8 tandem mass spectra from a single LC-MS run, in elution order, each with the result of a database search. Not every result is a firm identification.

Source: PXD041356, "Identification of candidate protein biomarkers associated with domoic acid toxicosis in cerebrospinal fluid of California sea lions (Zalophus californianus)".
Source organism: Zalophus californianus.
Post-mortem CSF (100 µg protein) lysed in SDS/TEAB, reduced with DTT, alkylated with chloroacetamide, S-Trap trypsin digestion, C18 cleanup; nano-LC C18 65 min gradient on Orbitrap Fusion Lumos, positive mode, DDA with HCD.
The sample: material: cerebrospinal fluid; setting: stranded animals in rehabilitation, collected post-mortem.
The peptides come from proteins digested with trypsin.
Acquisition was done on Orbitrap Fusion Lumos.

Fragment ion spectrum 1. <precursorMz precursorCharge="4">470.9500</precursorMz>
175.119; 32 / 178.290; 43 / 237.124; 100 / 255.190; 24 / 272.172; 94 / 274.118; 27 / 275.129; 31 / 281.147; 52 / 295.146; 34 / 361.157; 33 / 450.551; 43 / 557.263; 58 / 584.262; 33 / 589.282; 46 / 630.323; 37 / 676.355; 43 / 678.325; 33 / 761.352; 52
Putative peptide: LC(+57.02)SMEM(+15.99)GQEHQYHSK
Probability: 35%
Runners-up: LC(+57.02)SM(+15.99)EMGQEHQYHSK, probability 20%; other, probability 45%
Localization is not certain.
Neutral mass: 1879.771 Da
Peak identities for the first candidate: 557.263 -> y9(2+); 274.118 -> b2 +LC(+57.02); 361.157 -> b3 +S

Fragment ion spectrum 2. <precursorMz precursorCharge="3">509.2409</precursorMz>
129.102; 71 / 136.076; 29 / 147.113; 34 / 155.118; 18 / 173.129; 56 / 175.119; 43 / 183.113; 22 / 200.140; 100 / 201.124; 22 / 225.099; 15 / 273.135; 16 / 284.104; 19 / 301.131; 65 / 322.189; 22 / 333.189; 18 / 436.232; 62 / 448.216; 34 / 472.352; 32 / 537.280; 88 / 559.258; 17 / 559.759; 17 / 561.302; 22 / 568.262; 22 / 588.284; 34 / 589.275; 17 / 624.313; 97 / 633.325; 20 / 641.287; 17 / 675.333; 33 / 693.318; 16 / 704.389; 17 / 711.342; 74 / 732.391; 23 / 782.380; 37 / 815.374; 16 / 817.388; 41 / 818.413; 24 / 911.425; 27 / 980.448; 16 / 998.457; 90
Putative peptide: NLYHSEASSTNFR
Probability: 99%
Monoisotopic mass: 1524.6957 Da | Source protein: Alpha-1-antitrypsin (LOC113909083, A0A6P9FKJ0) | Species: Zalophus californianus | Neutral mass: 1524.701 Da
Peak identities: 175.119 -> y1 +R; 322.189 -> y2 +F; 436.232 -> y3 +N; 537.280 -> y4 +T; 624.313 -> y5 +S; 711.342 -> y6 +S; 782.380 -> y7 +A; 911.425 -> y8 +E; 998.457 -> y9 +S; 568.262 -> y10(2+) +H; 815.374 -> b7; 980.448 -> y9-H2O; 559.258 -> y10-H2O(2+); 641.287 -> y11-NH3(2+); 200.140 -> a2; 225.099 -> internal-HS; 273.135 -> internal-YH-CO; 301.131 -> internal-YH; 136.076 -> imm. Y; 559.759 -> y10-H2O(2+) M+1

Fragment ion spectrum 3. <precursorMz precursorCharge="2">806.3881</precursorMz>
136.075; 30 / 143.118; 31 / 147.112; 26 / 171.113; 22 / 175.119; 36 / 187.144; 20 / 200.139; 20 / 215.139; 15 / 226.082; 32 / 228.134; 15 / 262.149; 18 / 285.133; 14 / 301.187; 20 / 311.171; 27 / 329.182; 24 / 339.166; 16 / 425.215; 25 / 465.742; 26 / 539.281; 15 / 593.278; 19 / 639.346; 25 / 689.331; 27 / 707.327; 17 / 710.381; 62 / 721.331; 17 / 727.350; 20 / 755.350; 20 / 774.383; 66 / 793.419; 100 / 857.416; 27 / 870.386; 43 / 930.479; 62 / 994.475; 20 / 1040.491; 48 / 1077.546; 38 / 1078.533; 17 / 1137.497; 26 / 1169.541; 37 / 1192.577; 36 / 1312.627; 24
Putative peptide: GLGQDFHM(+15.99)ATLYSR
Probability: 99%
Monoisotopic mass: 1610.7511 Da | Source protein: Prostaglandin-H2 D-isomerase (PTGDS, A0A6J2EY39) | Species: Zalophus californianus | Neutral mass: 1610.762 Da
Peak identities: 175.119 -> y1 +R; 262.149 -> y2 +S; 425.215 -> y3 +Y; 639.346 -> y5 +TL; 710.381 -> y6 +A; 857.416 -> y7 +M(+15.99); 994.475 -> y8 +H; 721.331 -> y12(2+); 171.113 -> b2 +GL; 228.134 -> b3 +G; 755.350 -> b7; 793.419 -> y7-CH4SO; 930.479 -> y8-CH4SO; 1077.546 -> y9-CH4SO; 1192.577 -> y10-CH4SO; 689.331 -> y12-CH4SO(2+); 339.166 -> b4-NH3; 1169.541 -> b11-H2O; 143.118 -> a2; 200.139 -> a3; 727.350 -> a7; 774.383 -> precursor-CH4SO(2+); 136.075 -> imm. Y
Likely co-fragmented peptide: LTNLEGIYNSETEK, charge 2, m/z 805.90; its peaks: 147.112 -> y1; 215.139 -> b2; 329.182 -> b3; 593.278 -> y5; 870.386 -> y7; 1040.491 -> y9

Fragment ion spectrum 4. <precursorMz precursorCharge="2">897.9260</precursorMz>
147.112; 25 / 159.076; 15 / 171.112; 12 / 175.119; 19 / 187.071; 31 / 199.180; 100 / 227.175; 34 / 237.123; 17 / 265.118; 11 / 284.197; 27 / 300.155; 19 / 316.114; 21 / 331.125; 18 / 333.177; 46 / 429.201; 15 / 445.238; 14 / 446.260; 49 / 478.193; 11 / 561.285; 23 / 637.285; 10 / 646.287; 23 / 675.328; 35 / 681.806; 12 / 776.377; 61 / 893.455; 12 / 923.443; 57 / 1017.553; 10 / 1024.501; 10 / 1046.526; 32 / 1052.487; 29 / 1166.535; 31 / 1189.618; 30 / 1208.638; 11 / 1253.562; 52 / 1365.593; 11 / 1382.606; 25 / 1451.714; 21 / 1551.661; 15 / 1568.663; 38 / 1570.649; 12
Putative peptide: ILGEESNEFTNDLGEK
Probability: 99%
Monoisotopic mass: 1793.8319 Da | Source protein: Inositol polyphosphate 1-phosphatase (INPP1, A0A6J2CK92) | Species: Zalophus californianus | Neutral mass: 1793.837 Da
Peak identities: 147.112 -> y1 +K; 333.177 -> y3 +GE; 446.260 -> y4 +L; 561.285 -> y5 +D; 675.328 -> y6 +N; 776.377 -> y7 +T; 923.443 -> y8 +F; 1052.487 -> y9 +E; 1166.535 -> y10 +N; 1253.562 -> y11 +S; 1382.606 -> y12 +E; 1568.663 -> y14 +GE; 227.175 -> b2 +IL; 284.197 -> b3 +G; 199.180 -> a2; 159.076 -> internal-GE-CO; 171.112 -> internal-LG; 187.071 -> internal-GE; 300.155 -> internal-LGE; 316.114 -> internal-GEE; 331.125 -> internal-ESN; 478.193 -> internal-SNEF

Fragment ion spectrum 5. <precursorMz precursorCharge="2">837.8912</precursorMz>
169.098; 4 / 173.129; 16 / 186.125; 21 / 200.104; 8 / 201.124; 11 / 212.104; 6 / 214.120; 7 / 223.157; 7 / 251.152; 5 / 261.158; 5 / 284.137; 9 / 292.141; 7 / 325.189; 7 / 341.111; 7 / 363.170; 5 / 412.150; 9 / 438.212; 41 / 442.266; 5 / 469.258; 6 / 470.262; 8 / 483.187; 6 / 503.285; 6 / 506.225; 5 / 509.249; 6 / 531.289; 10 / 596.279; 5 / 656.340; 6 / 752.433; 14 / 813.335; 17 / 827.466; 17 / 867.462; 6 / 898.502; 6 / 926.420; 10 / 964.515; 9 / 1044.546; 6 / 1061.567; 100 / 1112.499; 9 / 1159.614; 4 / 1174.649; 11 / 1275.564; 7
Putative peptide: SIAQYWLGC(+57.02)SAPGHQ
Probability: 99%
Monoisotopic mass: 1673.7620 Da | Source protein: Vitronectin (VTN, A0A6J2FMH5) | Species: Zalophus californianus | Neutral mass: 1673.768 Da
Peak identities: 284.137 -> y2 +HQ; 438.212 -> y4 +PG; 509.249 -> y5 +A; 596.279 -> y6 +S; 813.335 -> y8 +GC(+57.02); 926.420 -> y9 +L; 1112.499 -> y10 +W; 1275.564 -> y11 +Y; 201.124 -> b2 +SI; 173.129 -> a2; 292.141 -> internal-PGH; 363.170 -> internal-AQY
Likely co-fragmented peptide: AANNGALPPDLSYITR, charge 2, m/z 836.94; its peaks: 752.433 -> y6; 867.462 -> y7; 964.515 -> y8; 1061.567 -> y9; 1174.649 -> y10

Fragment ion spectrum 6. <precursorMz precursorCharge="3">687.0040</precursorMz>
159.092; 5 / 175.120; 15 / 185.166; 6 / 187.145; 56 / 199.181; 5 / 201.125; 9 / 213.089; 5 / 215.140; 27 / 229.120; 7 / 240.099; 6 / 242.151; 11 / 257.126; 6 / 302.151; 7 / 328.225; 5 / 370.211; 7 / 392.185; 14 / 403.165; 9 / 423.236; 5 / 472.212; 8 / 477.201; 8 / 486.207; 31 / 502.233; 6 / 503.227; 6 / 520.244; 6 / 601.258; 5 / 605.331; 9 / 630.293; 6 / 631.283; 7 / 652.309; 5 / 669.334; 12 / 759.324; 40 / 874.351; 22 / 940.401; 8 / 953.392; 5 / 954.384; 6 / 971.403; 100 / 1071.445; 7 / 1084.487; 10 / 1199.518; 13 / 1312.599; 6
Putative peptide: TLLQQYLDIPDGTEC(+57.02)HR
Probability: 99%
Monoisotopic mass: 2057.9840 Da | Source protein: NADH dehydrogenase [ubiquinone] 1 alpha subcomplex subunit 11 (NDUFA11, A0A6J2C815) | Species: Zalophus californianus | Neutral mass: 2057.990 Da
Peak identities: 175.120 -> y1 +R; 472.212 -> y3 +C(+57.02)H; 601.258 -> y4 +E; 759.324 -> y6 +GT; 874.351 -> y7 +D; 971.403 -> y8 +P; 486.207 -> y8(2+); 1084.487 -> y9 +I; 1199.518 -> y10 +D; 1312.599 -> y11 +L; 215.140 -> b2 +TL; 328.225 -> b3 +L; 953.392 -> y8-H2O; 954.384 -> y8-NH3; 477.201 -> y8-H2O(2+); 187.145 -> a2; 201.125 -> internal-LD-CO; 213.089 -> internal-PD; 229.120 -> internal-LD; 242.151 -> internal-LQ; 257.126 -> internal-QQ; 370.211 -> internal-LQQ; 392.185 -> internal-YLD; 520.244 -> internal-QYLD

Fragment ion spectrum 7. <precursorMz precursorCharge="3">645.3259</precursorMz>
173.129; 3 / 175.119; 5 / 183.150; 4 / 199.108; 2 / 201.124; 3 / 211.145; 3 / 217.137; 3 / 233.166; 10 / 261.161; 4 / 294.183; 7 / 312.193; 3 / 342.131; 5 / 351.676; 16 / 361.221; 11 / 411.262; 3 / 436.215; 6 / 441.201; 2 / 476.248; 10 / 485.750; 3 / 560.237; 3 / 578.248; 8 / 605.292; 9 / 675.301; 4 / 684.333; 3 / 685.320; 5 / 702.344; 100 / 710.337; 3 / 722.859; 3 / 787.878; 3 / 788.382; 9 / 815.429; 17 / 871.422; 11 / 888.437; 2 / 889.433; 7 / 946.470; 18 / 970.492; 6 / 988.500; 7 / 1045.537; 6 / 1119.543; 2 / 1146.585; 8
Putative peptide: LFDSDPITVMIPEDVSR
Probability: 99%
Monoisotopic mass: 1932.9503 Da | Source protein: Clusterin (CLU, A0A6J2DAG9) | Species: Zalophus californianus | Neutral mass: 1932.956 Da
Peak identities: 175.119 -> y1 +R; 361.221 -> y3 +VS; 476.248 -> y4 +D; 605.292 -> y5 +E; 702.344 -> y6 +P; 351.676 -> y6(2+); 815.429 -> y7 +I; 946.470 -> y8 +M; 1045.537 -> y9 +V; 1146.585 -> y10 +T; 261.161 -> b2 +LF; 578.248 -> b5 +DSD; 675.301 -> b6 +P; 788.382 -> b7 +I; 889.433 -> b8 +T; 988.500 -> b9 +V; 1119.543 -> b10 +M; 684.333 -> y6-H2O; 685.320 -> y6-NH3; 560.237 -> b5-H2O; 871.422 -> b8-H2O; 970.492 -> b9-H2O; 233.166 -> a2; 173.129 -> internal-TV-CO; 183.150 -> internal-PI-CO; 201.124 -> internal-TV; 211.145 -> internal-PI; 294.183 -> internal-PIT-H2O; 312.193 -> internal-PIT; 342.131 -> internal-PED; 411.262 -> internal-PITV; 441.201 -> internal-PEDV

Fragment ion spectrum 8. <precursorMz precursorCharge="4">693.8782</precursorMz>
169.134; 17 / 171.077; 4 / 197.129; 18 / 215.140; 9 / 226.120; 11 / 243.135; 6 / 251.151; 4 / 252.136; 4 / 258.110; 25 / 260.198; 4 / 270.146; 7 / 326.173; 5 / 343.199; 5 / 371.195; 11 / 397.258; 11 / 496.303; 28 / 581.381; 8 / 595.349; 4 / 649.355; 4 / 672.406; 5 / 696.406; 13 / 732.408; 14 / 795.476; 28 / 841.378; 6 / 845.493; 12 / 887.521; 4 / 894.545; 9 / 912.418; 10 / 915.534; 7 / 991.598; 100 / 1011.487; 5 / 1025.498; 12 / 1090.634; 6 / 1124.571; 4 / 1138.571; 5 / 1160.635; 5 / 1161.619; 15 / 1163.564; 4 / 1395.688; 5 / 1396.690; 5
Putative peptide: GAEILADTFKDYAVSTVPVVDALHLK
Probability: 90%
Monoisotopic mass: 2771.4745 Da | Source protein: N(G),N(G)-dimethylarginine dimethylaminohydrolase 1 isoform X1 (DDAH1, A0A6J2B8N5) | Species: Zalophus californianus | Neutral mass: 2771.484 Da
Peak identities: 260.198 -> y2 +LK; 397.258 -> y3 +H; 581.381 -> y5 +AL; 696.406 -> y6 +D; 795.476 -> y7 +V; 894.545 -> y8 +V; 991.598 -> y9 +P; 496.303 -> y9(2+); 258.110 -> b3 +GAE; 371.195 -> b4 +I; 1395.688 -> b13; 343.199 -> a4; 169.134 -> internal-VP-CO; 197.129 -> internal-VP; 215.140 -> internal-EI-CO; 243.135 -> internal-EI; 251.151 -> internal-LH; 595.349 -> internal-PVVDAL; 1396.690 -> b13 M+1